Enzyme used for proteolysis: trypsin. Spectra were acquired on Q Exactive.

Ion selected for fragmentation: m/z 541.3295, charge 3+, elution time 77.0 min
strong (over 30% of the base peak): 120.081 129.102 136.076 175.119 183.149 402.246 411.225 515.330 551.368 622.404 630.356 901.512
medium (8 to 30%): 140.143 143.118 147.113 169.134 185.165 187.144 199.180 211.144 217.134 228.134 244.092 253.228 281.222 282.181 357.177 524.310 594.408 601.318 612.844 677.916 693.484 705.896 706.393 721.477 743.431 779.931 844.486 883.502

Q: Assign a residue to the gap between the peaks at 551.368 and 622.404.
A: Here the gap is 71.036, a match for alanine (A) with its residue mass of 71.037.

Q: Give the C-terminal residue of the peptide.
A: It is arginine (R).

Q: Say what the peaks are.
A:
y1	175.119
internal AVG	228.134
internal PLA	282.181
internal DLGA	357.177
y4	402.246
y5	515.330
b5	551.368
a6	594.408
b6	622.404
y6	630.356
b7	721.477
y8	844.486
y9-H2O	883.502
y9	901.512

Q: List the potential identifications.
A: RLPLAAVGTIDLGAVR
Probability correct: 99%

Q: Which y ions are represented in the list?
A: y1, y4, y5, y6, y8 and y9.

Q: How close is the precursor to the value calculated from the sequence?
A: Since the calculated m/z is 541.3298, the error works out to -0.5 ppm.

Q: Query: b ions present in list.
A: b5, b6 and b7.

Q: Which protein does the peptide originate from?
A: DUF3108 domain-containing protein (MXAN_2637, Q1D917), residues 259 to 274.